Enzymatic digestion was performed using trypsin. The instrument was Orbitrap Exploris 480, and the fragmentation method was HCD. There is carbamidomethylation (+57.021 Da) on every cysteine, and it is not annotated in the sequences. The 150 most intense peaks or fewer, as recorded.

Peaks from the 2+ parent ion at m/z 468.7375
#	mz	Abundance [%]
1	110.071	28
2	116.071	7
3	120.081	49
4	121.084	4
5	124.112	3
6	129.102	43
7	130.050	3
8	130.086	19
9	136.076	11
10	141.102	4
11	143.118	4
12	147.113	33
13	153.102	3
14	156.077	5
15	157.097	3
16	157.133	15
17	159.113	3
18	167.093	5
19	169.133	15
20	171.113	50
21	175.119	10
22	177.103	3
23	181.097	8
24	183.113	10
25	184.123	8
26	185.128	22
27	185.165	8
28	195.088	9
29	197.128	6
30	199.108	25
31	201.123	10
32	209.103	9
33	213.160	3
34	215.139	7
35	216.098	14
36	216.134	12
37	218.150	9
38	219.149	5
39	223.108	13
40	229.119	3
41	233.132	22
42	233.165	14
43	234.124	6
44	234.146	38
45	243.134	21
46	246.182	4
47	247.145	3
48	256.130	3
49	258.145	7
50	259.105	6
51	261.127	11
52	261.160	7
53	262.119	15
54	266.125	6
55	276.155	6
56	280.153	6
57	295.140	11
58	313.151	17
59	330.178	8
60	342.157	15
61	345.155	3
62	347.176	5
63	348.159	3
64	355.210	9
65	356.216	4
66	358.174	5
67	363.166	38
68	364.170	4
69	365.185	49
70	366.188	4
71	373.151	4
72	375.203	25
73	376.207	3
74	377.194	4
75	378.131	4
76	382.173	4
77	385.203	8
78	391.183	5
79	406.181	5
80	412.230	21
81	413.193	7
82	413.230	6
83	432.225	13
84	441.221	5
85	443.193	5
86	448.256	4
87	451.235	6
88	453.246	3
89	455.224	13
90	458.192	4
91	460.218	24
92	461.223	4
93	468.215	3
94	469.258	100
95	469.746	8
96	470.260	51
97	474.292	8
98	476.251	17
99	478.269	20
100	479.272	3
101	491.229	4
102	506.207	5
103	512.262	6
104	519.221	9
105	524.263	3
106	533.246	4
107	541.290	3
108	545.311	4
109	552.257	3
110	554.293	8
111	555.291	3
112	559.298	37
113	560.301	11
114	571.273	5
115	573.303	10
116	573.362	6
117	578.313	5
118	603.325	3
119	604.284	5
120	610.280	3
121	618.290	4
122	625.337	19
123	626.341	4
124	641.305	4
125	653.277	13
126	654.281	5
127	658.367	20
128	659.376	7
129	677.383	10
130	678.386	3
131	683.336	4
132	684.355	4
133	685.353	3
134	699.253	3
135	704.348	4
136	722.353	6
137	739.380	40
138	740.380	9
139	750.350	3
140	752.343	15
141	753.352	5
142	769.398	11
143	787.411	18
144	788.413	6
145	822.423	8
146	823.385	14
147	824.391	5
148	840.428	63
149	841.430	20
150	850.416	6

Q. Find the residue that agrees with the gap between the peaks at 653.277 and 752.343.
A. The spacing of 99.066 matches valine (V), whose residue mass is 99.068.

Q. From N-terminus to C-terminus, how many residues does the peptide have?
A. It contains 8 residues.

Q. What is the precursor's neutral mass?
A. Result 935.460 Da; calc: (m/z − 1.00728) × 2.

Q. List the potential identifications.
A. IAVFDDEK [99%]

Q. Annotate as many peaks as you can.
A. 120.081 (immonium F); 121.084 (immonium F isotope); 129.102 (y1-H2O); 130.086 (y1-NH3); 147.113 (y1); 157.133 (a2); 185.128 (b2); 258.145 (y2-H2O); 276.155 (y2); 391.183 (y3); 460.218 (precursor-NH3^2); 506.207 (y4); 653.277 (y5); 654.281 (y5 isotope); 752.343 (y6); 753.352 (y6 isotope); 823.385 (y7); 824.391 (y7 isotope)
Likely co-fragmented peptide: M[Oxidation]LSGGGVEVFGHAK [z=3] - 218.150 (y2); 261.127 (b2); 348.159 (b3); 355.210 (y3); 412.230 (y4); 519.221 (b6); 559.298 (y5); 618.290 (b7); 658.367 (y6); 787.411 (y7)